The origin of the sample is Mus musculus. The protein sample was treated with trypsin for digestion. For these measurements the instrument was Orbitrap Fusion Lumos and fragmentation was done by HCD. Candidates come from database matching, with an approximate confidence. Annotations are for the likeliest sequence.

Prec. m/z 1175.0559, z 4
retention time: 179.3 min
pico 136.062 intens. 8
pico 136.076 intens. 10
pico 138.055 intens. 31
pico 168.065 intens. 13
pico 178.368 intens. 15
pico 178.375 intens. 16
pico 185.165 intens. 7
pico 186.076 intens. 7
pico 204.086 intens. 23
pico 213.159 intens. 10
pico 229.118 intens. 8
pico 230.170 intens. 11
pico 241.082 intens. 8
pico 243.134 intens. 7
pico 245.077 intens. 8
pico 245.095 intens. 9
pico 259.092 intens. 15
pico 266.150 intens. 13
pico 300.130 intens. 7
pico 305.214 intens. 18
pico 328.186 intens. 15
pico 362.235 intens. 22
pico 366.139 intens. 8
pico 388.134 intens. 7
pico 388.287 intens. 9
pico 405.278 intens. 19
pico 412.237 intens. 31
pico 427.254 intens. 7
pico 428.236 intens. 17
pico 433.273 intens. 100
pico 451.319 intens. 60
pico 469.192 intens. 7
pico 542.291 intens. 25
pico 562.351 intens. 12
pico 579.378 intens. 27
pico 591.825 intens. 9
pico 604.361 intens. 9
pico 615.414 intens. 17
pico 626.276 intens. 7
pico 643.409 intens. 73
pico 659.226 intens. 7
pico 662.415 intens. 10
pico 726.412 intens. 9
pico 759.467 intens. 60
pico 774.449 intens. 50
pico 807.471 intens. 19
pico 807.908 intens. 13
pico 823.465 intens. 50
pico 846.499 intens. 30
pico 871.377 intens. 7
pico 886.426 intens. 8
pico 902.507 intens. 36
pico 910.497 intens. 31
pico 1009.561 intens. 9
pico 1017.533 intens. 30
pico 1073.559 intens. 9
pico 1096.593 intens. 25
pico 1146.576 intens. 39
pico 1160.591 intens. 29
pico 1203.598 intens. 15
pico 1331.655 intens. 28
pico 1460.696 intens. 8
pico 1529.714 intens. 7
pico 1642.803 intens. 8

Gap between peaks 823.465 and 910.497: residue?
The spacing of 87.032 matches serine (S), whose residue mass is 87.032.

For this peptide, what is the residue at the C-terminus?
Lysine, written K.

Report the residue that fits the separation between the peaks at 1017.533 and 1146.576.
The match is glutamate (E): gap 129.043, residue mass 129.043.

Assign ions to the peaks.
451.319 is y1 +K(tmtpro); 579.378 is y2 +Q; 726.412 is y3 +M(ox); 823.465 is y4 +P; 412.237 is y4^2; 910.497 is y5 +S; 1073.559 is y6 +Y; 1160.591 is y7 +S; 362.235 is b1 +(tmtpro)-G; 433.273 is b2 +A; 643.409 is b4 +PL; 774.449 is b5 +M; 902.507 is b6 +Q; 1017.533 is b7 +D; 1146.576 is b8 +E; 1203.598 is b9 +G; 1331.655 is b10 +Q; 1460.696 is b11 +E; 562.351 is y2-17; 662.415 is y3-64; 759.467 is y4-64; 846.499 is y5-64; 1009.561 is y6-64; 1096.593 is y7-64; 1529.714 is b12-98; 1642.803 is b13-98; 405.278 is a2; 615.414 is a4; 185.165 is internal VL-28; 213.159 is internal VL; 229.118 is internal LD; 241.082 is internal EE-18; 243.134 is internal LE; 245.077 is internal DE; 245.095 is internal PM(ox); 259.092 is internal EE; 300.130 is internal GNQ; 328.186 is internal LDV; 388.134 is internal EEE; 427.254 is internal DVLV; 136.076 is immonium Y; 305.214 is intact tag

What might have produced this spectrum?
(tmtpro)-GAPLMQDEGQES(ph)LEEELDVLVLDDEGNQVSYSPM(ox)QK(tmtpro) (99%)

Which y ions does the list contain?
y1, y2, y3, y4, y5, y6 and y7.

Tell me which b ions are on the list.
b1, b2, b4, b5, b6, b7, b8, b9, b10 and b11.